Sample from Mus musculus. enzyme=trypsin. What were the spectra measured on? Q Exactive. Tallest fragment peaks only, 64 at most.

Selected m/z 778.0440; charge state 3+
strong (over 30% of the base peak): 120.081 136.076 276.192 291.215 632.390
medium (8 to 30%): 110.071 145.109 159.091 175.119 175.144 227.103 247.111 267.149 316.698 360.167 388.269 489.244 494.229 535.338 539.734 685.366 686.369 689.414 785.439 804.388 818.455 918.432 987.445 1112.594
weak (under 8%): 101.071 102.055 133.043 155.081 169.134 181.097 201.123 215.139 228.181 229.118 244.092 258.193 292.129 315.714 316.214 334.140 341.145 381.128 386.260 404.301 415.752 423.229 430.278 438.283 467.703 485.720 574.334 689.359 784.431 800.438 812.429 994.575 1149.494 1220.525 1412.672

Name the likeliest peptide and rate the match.
[+144.1021]-LATGSDDNC[+57.0215]AAFFEGPPFK[+144.1021], near certain, 99%

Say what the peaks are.
immonium F: 120.081
y1: 291.215
y4: 632.390
y5: 689.414
y3: 535.338
whole tag: 145.109
b7: 804.388
b8: 918.432
y6: 818.455
y8: 1112.594
y4++: 316.698
y6-H2O: 800.438
b11: 1220.525
b3: 430.278
y2: 438.283
b6: 689.359
internal FEG: 334.140
immonium C(cam): 133.043
b5: 574.334
b1: 258.193
b10: 1149.494
immonium E: 102.055